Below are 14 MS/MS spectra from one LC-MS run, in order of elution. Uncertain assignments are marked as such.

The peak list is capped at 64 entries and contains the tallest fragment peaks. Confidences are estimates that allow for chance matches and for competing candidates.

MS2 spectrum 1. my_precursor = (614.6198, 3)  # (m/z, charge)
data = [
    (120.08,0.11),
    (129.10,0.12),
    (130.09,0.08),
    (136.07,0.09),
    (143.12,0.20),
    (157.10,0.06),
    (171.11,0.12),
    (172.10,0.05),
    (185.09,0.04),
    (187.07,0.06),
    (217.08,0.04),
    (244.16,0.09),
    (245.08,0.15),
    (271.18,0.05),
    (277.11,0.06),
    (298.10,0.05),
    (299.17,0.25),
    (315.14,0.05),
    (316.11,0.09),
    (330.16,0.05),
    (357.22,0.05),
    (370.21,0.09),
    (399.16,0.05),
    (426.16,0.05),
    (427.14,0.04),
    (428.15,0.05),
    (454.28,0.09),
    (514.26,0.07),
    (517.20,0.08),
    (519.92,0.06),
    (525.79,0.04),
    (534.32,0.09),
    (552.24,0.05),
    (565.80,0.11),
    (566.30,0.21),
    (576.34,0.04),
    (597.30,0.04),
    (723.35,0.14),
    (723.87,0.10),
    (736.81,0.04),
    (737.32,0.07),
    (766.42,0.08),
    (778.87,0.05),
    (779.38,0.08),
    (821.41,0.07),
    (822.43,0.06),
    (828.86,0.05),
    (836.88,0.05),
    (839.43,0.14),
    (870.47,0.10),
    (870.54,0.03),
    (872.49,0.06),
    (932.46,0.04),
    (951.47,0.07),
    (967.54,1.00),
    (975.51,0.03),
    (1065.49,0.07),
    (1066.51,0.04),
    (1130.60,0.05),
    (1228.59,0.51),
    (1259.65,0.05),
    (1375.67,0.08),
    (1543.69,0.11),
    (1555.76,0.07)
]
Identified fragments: 428.15: y4 | 1065.49: y10 | 1228.59: y11 +Y | 736.81: y13++ +DE | 1543.69: y14 +A | 171.11: b2 +GL | 299.17: b3 +Q | 370.21: b4 +A | 129.10: y1-H2O | 130.09: y1-NH3 | 514.26: y6-H3PO4 | 870.47: y9-H3PO4 | 967.54: y10-H3PO4 | 1130.60: y11-H3PO4 | 565.80: y11-H3PO4++ | 1259.65: y12-H3PO4 | 723.35: y14-H3PO4++ | 143.12: a2 | 271.18: a3 | 157.10: int(PS-CO) | 185.09: int(PS) | 187.07: int(AD) | 217.08: int(DE-CO) | 245.08: int(DE) | 357.22: int(SLR) | 136.07: immonium Y
Likeliest peptide: GLQADEYPSLRPSGS[+79.9663]GK - highly likely; else GLQADEYPSLRPS[+79.9663]GSGK - less likely
Modifications: phosphorylation on S15 | Elemental formula: C75H121N22O30P | Monoisotopic mass: 1840.8357 Da | Intensity explained: 59% | Bonds covered: 6 of 16 | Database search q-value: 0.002 | Observed mass: 1840.838 Da | Residues the ladder does not order: G1-L2, D5-E6, P8-S13, G14-K17

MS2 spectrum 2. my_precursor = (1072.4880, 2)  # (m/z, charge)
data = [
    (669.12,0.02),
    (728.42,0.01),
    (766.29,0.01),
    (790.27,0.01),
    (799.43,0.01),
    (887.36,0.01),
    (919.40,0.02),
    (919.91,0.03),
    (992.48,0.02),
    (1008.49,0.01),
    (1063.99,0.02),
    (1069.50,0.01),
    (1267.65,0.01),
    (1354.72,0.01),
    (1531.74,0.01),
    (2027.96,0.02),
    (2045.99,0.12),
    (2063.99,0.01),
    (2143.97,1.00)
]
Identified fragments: 799.43: y8 | 1267.65: y12 | 790.27: b6
Likeliest peptide: RS[+79.9663]SYSESPLEEAPQASVAR - less likely; else RSS[+79.9663]YSESPLEEAPQASVAR - less likely; else RSSYS[+79.9663]ESPLEEAPQASVAR - less likely
Observed mass: 2142.961 Da

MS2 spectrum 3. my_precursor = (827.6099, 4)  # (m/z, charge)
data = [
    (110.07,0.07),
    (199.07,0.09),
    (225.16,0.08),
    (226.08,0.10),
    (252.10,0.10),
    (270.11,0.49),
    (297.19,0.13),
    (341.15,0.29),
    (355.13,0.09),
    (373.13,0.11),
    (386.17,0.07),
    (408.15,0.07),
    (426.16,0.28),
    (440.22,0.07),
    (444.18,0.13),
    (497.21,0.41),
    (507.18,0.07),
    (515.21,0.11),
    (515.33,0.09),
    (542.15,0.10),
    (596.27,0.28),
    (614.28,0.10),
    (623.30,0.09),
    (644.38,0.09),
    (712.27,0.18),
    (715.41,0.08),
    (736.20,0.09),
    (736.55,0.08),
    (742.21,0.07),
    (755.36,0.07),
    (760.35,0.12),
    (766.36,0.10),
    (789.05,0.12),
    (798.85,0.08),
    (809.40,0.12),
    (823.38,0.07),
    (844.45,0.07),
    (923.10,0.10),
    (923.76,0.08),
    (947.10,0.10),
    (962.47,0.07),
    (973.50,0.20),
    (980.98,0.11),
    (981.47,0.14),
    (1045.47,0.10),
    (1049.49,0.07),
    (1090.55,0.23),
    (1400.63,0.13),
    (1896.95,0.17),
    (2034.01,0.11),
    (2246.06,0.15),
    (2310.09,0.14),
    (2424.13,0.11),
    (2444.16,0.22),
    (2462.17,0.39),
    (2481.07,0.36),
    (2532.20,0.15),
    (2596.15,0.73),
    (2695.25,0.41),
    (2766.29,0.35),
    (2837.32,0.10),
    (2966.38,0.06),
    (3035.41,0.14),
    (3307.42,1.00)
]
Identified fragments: 515.33: y5 | 644.38: y6 +E | 715.41: y7 +A | 844.45: y8 +E | 973.50: y9 +E | 980.98: y18++ | 1049.49: y19++ +H | 2310.09: y21 +PD | 2424.13: y22 +N | 2596.15: y24 +GD | 2695.25: y25 +V | 2766.29: y26 +A | 2837.32: y27 +A | 2966.38: y28 +E | 542.15: b5 | 712.27: b7 +AV | 1896.95: y18-CH4SO | 2034.01: y19-CH4SO | 3035.41: y29-H2O | 373.13: b4-H3PO4 | 444.18: b5-H3PO4 | 515.21: b6-H3PO4 | 614.28: b7-H3PO4 | 3307.42: p | 386.17: int(VGDN) | 110.07: immonium H
Likeliest peptide: S[+79.9663]SSEAAVGDNPDHGM[+15.9949]ISRPSQDEEAEAIVGR - about even; else SS[+79.9663]SEAAVGDNPDHGM[+15.9949]ISRPSQDEEAEAIVGR - less likely; else SSS[+79.9663]EAAVGDNPDHGM[+15.9949]ISRPSQDEEAEAIVGR - less likely
Observed mass: 3306.410 Da

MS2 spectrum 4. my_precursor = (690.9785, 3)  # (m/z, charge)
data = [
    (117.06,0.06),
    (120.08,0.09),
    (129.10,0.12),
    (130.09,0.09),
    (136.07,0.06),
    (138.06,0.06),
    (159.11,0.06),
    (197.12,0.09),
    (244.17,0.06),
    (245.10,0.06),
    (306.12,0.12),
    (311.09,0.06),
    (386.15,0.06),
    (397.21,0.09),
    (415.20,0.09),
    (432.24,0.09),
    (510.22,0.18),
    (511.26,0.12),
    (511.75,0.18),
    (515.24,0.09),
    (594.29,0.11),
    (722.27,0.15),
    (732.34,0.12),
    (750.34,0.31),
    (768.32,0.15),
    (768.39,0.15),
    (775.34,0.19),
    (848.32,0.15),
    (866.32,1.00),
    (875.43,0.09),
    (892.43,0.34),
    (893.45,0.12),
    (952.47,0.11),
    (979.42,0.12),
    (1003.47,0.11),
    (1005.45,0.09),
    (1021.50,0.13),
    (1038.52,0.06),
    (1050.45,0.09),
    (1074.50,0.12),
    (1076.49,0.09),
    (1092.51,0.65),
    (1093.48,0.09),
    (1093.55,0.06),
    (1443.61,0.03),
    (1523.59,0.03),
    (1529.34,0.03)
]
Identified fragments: 722.27: y6 | 866.32: y8 +GS | 979.42: y9 +I | 1050.45: y10 +A | 892.43: b8 | 1092.51: b10 +EA | 129.10: y1-H2O | 130.09: y1-NH3 | 848.32: y8-H2O | 952.47: y10-H3PO4 | 1003.47: b9-H2O | 1074.50: b10-H2O | 594.29: b11-H2O++ | 245.10: int(PM[+15.9949]) | 120.08: immonium F
Likeliest peptide: QHPM[+15.9949]PVSVEAIGSSSS[+79.9663]SFK - less likely; else QHPM[+15.9949]PVSVEAIGSSS[+79.9663]SSFK - less likely; else QHPM[+15.9949]PVSVEAIGSS[+79.9663]SSSFK - less likely; else QHPM[+15.9949]PVSVEAIGSSSSS[+79.9663]FK - less likely
Observed mass: 2069.914 Da

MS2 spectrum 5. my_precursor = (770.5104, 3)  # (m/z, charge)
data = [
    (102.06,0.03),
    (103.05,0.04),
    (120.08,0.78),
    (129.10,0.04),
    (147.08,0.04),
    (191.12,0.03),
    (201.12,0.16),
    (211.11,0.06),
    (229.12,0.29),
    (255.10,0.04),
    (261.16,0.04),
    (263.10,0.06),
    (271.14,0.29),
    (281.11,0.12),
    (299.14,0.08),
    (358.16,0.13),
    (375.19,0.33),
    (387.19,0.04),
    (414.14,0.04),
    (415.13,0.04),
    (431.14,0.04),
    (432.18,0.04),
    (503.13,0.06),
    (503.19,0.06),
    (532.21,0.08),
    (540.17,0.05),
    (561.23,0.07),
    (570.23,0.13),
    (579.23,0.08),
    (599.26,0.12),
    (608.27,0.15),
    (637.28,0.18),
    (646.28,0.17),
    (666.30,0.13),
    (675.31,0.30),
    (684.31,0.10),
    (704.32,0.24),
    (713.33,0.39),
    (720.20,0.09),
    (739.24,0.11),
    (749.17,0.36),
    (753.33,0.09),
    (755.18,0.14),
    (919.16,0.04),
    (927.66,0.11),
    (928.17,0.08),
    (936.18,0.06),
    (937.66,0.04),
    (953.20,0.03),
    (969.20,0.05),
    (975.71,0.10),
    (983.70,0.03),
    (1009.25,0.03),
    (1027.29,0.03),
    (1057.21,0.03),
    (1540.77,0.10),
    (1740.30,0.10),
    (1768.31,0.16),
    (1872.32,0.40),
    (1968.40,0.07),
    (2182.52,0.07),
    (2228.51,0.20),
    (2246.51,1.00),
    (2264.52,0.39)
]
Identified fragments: none
Likeliest peptide: unknown
Observed mass: 2308.509 Da

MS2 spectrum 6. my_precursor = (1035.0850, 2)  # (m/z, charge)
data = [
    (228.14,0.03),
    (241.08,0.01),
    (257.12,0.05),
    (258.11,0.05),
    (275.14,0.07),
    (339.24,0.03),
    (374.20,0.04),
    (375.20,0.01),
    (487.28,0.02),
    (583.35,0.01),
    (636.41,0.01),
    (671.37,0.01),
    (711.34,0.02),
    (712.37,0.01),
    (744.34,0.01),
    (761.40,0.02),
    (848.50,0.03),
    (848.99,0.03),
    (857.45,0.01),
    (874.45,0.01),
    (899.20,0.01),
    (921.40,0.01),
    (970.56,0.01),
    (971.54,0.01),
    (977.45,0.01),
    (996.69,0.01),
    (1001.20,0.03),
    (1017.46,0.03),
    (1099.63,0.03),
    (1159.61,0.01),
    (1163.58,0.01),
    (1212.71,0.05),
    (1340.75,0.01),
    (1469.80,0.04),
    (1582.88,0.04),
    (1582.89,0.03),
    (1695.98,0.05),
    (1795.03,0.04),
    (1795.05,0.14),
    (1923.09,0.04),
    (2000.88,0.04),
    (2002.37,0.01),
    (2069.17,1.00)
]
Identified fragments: 857.45: y6 | 970.56: y7 +L | 1340.75: y11 | 1469.80: y12 +E | 228.14: b2 +NI | 1099.63: b10 | 1212.71: b11 +L | 1923.09: b16 | 712.37: b6-NH3 | 2069.17: p
Likeliest peptide: NIPKFEVGTLLY[+79.9663]LRVVK - about even
Observed mass: 2068.155 Da

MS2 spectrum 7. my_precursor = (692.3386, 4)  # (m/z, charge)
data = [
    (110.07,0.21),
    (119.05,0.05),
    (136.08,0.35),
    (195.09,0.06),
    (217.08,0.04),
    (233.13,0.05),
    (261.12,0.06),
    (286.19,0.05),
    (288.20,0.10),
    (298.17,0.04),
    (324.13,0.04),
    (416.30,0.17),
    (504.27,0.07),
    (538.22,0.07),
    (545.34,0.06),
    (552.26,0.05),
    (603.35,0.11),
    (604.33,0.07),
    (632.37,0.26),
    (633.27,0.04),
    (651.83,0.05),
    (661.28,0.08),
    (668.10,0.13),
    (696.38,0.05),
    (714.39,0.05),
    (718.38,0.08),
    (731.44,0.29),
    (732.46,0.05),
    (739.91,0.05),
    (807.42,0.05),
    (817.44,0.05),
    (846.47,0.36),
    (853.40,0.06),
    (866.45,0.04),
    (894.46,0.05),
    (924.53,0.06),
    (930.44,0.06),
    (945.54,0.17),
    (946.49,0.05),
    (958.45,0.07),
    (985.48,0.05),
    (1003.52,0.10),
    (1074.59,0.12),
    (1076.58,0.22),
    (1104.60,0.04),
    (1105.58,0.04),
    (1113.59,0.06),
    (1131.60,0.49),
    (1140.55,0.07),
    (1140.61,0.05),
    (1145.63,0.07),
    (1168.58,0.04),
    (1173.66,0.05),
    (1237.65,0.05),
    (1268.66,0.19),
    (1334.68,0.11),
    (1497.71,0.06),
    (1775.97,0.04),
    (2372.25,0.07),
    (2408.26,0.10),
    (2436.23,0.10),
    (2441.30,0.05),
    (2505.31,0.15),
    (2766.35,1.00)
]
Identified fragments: 416.30: y3 +IRK | 545.34: y4 +E | 632.37: y5 +S | 731.44: y6 +V | 846.47: y7 +D | 945.54: y8 +V | 1074.59: y9 +E | 1131.60: y10 +G | 1268.66: y11 +H | 739.91: y13++ +PL | 261.12: b2 +YP | 286.19: y2-NH3 | 1113.59: y10-H2O | 2408.26: y21-H3PO4 | 2505.31: y22-H3PO4 | 552.26: b9-H2O++ | 233.13: a2 | 2766.35: p | 195.09: int(HG) | 324.13: int(HGE) | 110.07: immonium H | 136.08: immonium Y
Likeliest peptide: YPSM[+15.9949]PRYPLS[+79.9663]PLHGEVDVSEIRK - about even; else YPS[+79.9663]M[+15.9949]PRYPLSPLHGEVDVSEIRK - less likely
Observed mass: 2765.325 Da

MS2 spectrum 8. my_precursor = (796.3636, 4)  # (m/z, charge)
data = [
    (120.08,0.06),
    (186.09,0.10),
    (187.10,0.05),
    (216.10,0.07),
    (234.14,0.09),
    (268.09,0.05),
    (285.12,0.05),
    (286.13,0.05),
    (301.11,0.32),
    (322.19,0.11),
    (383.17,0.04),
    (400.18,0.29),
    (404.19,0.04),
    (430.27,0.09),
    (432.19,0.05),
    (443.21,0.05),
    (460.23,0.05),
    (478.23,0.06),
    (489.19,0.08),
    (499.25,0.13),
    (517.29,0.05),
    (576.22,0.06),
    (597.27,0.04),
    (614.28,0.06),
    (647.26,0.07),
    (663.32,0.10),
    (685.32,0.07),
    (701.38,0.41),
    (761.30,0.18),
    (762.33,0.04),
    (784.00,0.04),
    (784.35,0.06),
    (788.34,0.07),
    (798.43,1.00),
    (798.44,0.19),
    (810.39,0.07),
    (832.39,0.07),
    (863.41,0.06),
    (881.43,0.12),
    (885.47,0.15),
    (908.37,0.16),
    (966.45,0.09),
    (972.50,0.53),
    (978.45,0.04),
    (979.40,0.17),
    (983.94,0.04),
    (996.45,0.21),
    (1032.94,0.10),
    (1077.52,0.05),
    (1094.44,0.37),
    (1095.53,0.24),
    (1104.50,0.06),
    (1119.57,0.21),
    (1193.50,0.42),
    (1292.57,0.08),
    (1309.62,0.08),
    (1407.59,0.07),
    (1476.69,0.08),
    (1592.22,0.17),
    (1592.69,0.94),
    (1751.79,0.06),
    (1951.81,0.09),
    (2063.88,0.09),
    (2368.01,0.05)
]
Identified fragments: 234.14: y2 +SK | 430.27: y4 +PV | 517.29: y5 +S | 701.38: y7 +PS | 798.43: y8 +P | 885.47: y9 +S | 972.50: y10 +S | 1119.57: y11 +F | 216.10: b2 +SQ | 2063.88: b21 | 478.23: y10-NH3++ | 285.12: b3-H3PO4 | 432.19: b4-H3PO4 | 186.09: int(GGA) | 120.08: immonium F
Likeliest peptide: SQS[+79.9663]FGGGGGGATVHSHAFNNLFSSPPSSPVSK - more likely than not; else S[+79.9663]QSFGGGGGGATVHSHAFNNLFSSPPSSPVSK - less likely; else SQSFGGGGGGATVHS[+79.9663]HAFNNLFSSPPSSPVSK - less likely
Observed mass: 3181.425 Da

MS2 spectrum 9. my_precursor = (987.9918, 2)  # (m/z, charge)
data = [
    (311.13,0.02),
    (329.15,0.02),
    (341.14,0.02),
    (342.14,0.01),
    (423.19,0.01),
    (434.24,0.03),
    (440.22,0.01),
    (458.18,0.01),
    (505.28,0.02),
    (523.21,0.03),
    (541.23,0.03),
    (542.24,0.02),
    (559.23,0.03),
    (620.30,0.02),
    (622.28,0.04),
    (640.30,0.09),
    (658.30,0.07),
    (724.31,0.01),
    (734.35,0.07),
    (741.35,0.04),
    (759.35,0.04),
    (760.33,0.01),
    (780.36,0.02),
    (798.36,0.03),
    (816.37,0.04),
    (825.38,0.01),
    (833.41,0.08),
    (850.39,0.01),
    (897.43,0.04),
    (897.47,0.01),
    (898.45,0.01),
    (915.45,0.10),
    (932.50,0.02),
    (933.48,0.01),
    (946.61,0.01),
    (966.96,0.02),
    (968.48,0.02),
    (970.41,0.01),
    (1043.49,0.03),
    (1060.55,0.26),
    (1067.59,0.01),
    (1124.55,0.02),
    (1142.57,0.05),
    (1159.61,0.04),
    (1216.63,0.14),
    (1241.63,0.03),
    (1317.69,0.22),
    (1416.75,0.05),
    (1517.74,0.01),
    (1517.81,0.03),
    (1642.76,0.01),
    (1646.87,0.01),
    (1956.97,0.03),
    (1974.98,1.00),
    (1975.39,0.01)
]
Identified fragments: none
Likeliest peptide: unassigned
Observed mass: 1973.969 Da

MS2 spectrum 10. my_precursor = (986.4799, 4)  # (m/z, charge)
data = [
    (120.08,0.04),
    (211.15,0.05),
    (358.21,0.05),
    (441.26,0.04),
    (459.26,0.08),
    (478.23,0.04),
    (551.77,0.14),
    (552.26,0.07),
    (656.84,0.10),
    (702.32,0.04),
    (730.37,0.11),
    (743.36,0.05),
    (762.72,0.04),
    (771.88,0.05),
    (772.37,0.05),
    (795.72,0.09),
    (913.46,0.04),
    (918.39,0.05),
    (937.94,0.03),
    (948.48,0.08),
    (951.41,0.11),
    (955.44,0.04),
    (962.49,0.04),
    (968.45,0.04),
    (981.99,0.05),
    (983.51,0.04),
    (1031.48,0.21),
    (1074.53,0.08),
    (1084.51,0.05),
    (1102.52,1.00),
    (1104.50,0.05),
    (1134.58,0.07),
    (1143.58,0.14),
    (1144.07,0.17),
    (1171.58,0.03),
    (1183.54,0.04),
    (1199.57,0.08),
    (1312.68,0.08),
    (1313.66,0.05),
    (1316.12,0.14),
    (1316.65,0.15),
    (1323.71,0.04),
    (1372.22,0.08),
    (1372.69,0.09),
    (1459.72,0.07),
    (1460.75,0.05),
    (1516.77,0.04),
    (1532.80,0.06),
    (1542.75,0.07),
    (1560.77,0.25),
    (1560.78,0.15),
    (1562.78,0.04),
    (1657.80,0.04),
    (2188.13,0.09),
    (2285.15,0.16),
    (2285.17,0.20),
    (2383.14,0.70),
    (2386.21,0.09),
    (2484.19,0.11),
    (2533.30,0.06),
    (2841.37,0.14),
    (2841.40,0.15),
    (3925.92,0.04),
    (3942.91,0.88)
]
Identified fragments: 937.94: y18++ | 2383.14: y23 | 2484.19: y24 +T | 1316.12: y25++ +F | 1372.69: y26++ +I | 2841.37: y27 +P | 702.32: b6 | 918.39: b8 +ES | 1031.48: b9 +L | 1102.52: b10 +A | 551.77: b10++ | 1199.57: b11 +P | 1312.68: b12 +I | 656.84: b12++ | 1459.72: b13 +F | 730.37: b13++ | 1560.77: b14 +T | 1657.80: b15 +P | 743.36: y7-H3PO4 | 913.46: y9-H3PO4 | 2188.13: y22-H3PO4 | 2285.15: y23-H3PO4 | 1183.54: y23-NH3++ | 2386.21: y24-H3PO4 | 2533.30: y25-H3PO4 | 1084.51: b10-H2O | 1542.75: b14-H2O | 771.88: b14-H2O++ | 772.37: b14-NH3++ | 1372.22: b26-H2O++ | 1074.53: a10 | 1171.58: a11 | 981.99: p-H2O++++ | 3942.91: p | 358.21: int(PIF) | 120.08: immonium F
Likeliest peptide: FPGRDEESLAPIFTPPQSVTRPSPPGNGGIAGSFHS[+79.9663]R - about even; else FPGRDEESLAPIFTPPQSVTRPSPPGNGGIAGS[+79.9663]FHSR - less likely
Observed mass: 3941.890 Da

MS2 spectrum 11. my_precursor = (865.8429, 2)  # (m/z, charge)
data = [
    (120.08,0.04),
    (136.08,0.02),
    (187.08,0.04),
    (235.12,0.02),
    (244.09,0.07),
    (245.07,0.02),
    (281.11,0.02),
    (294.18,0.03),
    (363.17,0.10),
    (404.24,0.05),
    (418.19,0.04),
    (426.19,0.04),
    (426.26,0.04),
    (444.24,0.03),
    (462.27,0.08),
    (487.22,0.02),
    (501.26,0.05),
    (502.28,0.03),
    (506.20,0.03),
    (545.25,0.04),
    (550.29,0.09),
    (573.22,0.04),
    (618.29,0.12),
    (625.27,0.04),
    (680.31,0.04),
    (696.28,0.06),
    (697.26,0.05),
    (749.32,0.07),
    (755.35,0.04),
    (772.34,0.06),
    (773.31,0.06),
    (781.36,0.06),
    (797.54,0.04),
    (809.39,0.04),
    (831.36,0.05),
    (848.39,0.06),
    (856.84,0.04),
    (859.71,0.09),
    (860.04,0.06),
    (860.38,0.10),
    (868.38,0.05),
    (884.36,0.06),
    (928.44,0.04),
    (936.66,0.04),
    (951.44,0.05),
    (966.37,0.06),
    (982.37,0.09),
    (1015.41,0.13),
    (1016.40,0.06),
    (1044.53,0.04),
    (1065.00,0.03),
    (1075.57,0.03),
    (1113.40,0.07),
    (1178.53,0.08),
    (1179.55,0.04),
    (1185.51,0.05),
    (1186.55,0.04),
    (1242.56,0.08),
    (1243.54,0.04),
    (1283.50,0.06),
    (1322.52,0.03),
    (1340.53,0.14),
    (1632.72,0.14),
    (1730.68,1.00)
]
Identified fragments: 294.18: y2 +FK | 982.37: y8 | 1113.40: y9 +M | 1283.50: y11 +GL | 1340.53: y12 +G | 244.09: b3 +DAG | 618.29: b7 | 749.32: b8 +M | 625.27: y5-H3PO4 | 884.36: y8-H3PO4 | 1015.41: y9-H3PO4 | 1185.51: y11-H3PO4 | 1242.56: y12-H3PO4 | 1322.52: y12-H2O | 856.84: p-H2O++ | 1730.68: p | 120.08: immonium F
Likeliest peptide: DAGFGGLMSTAS[+79.9663]DM[+15.9949]FK - about even; else DAGFGGLM[+15.9949]S[+79.9663]TASDMFK - less likely; else DAGFGGLMS[+79.9663]TASDM[+15.9949]FK - less likely; else DAGFGGLMST[+79.9663]ASDM[+15.9949]FK - less likely
Observed mass: 1729.671 Da

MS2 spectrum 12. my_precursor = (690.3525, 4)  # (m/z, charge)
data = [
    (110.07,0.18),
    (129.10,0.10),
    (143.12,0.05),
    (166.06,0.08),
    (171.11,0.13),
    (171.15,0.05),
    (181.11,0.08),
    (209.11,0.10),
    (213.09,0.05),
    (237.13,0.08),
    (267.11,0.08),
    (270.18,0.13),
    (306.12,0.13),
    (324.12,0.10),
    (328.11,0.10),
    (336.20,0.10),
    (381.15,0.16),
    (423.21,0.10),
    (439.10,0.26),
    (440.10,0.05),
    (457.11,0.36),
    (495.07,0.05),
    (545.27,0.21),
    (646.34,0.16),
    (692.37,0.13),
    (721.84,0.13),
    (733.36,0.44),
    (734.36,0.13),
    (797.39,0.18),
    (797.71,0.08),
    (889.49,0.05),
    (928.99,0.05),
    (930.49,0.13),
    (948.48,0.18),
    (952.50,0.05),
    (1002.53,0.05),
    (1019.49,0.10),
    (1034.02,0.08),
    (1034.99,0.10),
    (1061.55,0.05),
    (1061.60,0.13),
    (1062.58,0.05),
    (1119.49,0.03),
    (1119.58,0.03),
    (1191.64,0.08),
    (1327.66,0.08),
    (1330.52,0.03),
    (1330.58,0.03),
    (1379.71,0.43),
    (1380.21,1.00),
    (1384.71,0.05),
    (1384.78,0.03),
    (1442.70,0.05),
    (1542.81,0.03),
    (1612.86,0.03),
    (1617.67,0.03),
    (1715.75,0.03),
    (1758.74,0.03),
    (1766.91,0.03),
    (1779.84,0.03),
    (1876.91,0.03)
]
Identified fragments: 646.34: y7 | 733.36: y8 +S | 948.48: y10 +SK | 1061.55: y11 +L | 1327.66: y13 +HE | 1384.71: y14 +G | 1034.02: y21++ | 797.39: y24+++ +HAD | 171.11: b2 +AV | 270.18: b3 +V | 692.37: b7 | 1019.49: b10 +PDD | 930.49: y10-H2O | 328.11: int(DPD) | 336.20: int(VVH) | 381.15: int(GGHE)
Likeliest peptide: AVVVHADPDDLGKGGHELSKSTGNAGAR - highly likely
Modifications: none | Elemental formula: C115H188N38O41 | Monoisotopic mass: 2757.3794 Da | Intensity explained: 31% | Bonds covered: 11 of 27 | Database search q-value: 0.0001 | Observed mass: 2757.381 Da | Residues the ladder does not order: A1-V2, H5-D7, P8-D10, L11-G14, H16-E17, S19-K20, T22-R28

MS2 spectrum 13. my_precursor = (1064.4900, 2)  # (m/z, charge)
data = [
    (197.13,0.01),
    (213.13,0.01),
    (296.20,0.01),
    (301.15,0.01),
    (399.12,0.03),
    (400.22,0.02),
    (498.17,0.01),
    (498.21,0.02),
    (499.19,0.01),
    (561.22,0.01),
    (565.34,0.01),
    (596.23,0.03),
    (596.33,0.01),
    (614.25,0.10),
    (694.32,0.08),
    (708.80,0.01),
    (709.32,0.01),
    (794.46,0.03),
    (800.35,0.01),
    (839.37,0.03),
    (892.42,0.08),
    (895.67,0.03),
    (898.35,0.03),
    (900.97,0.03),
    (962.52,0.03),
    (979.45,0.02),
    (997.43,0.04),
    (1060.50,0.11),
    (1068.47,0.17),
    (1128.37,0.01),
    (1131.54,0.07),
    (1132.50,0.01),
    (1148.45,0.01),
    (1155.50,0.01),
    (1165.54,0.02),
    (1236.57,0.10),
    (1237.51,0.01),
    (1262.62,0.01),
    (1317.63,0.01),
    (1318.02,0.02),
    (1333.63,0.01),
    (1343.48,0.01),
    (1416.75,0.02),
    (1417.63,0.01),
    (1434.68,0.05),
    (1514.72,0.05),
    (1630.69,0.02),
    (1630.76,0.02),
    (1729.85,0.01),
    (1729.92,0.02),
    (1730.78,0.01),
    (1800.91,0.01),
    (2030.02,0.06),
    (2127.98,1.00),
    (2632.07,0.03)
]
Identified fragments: 694.32: y7 | 892.42: y9 +PT | 1060.50: y11 +PA | 1131.54: y12 +A | 1514.72: y16 | 614.25: b6 | 839.37: b8 +PQ | 997.43: b10 +SA | 1068.47: b11 +A | 1165.54: b12 +P | 1236.57: b13 +A | 1333.63: b14 +P | 1434.68: b15 +T | 1630.76: b17 +PV | 1729.85: b18 +V | 1800.91: b19 +A | 301.15: y4-H3PO4 | 400.22: y5-H3PO4 | 596.33: y7-H3PO4 | 962.52: y11-H3PO4 | 1416.75: y16-H3PO4 | 596.23: b6-H2O | 1417.63: b15-NH3 | 709.32: b15-NH3++ | 2127.98: p | 197.13: int(PV) | 296.20: int(PVV)
Likeliest peptide: NSSHSTPQSAAPAPTPVVAAS[+79.9663]A - almost certain
Modifications: phosphorylation on S21 | Elemental formula: C86H139N26O35P | Monoisotopic mass: 2126.9634 Da | Intensity explained: 79% | Bonds covered: 11 of 21 | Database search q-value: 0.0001 | Observed mass: 2126.965 Da | Residues the ladder does not order: N1-T6, P7-Q8, S9-A10, P16-V17, A20-A22

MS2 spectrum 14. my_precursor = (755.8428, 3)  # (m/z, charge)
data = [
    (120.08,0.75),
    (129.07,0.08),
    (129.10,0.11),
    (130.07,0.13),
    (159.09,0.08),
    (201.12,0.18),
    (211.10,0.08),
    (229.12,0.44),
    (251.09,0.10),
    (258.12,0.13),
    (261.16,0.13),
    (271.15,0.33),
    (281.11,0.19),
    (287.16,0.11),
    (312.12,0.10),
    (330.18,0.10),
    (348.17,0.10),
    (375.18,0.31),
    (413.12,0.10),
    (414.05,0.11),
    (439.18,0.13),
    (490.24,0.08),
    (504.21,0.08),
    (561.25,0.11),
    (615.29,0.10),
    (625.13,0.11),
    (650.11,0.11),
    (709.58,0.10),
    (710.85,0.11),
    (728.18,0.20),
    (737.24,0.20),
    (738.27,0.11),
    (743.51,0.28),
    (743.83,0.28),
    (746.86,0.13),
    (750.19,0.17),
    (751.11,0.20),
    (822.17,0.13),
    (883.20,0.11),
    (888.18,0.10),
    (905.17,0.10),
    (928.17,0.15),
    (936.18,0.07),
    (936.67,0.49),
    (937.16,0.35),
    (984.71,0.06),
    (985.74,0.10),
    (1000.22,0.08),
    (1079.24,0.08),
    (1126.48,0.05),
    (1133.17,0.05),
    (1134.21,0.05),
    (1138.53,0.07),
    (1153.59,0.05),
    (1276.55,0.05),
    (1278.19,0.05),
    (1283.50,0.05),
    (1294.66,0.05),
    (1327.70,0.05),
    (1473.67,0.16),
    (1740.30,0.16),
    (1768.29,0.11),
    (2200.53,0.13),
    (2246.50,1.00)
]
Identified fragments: none
Likeliest peptide: no reliable match
Observed mass: 2264.507 Da

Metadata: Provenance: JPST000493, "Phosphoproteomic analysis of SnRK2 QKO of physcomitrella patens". The study looks for phosphoproteins that act downstream of SnRK2 protein kinases in abscisic acid (ABA) signalling in the moss Physcomitrella patens. Phosphoproteomes of a SnRK2 quadruple knockout mutant were measured by label-free LC-MS/MS, presumably alongside wild type. Proteolytic enzyme: trypsin. Source instrument: TripleTOF 5600.